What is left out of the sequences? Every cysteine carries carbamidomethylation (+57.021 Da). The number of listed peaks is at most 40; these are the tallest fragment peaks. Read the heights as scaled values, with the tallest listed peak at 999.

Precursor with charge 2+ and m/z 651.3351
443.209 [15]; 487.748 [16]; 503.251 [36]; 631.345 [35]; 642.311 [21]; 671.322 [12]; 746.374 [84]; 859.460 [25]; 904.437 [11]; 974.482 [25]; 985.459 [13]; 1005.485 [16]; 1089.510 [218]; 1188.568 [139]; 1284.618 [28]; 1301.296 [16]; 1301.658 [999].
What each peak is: 503.251 (y5); 631.345 (y6 +K); 746.374 (y7 +D); 859.460 (y8 +L); 974.482 (y9 +D); 487.748 (y9²⁺); 1089.510 (y10 +D); 1188.568 (y11 +V); 443.209 (b4); 671.322 (b6 +LD); 985.459 (b9 +KGE); 1301.658 (precursor)
What it could be:
1. IVDDLDKGEAAR [very high, 99%]
Elemental formula: C54H92N16O21 | Calculated mass: 1300.6623 Da | Matched intensity: 95% | Taxon: Periconia digitata | Neutral mass: 1300.656 Da

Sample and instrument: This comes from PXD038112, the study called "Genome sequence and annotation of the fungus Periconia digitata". Species: Periconia digitata. Conditions of this sample: strain: Y3 (CNCM I-4278); material: mycelium. Proteins were subjected to digestion with trypsin. Measured on timsTOF Pro.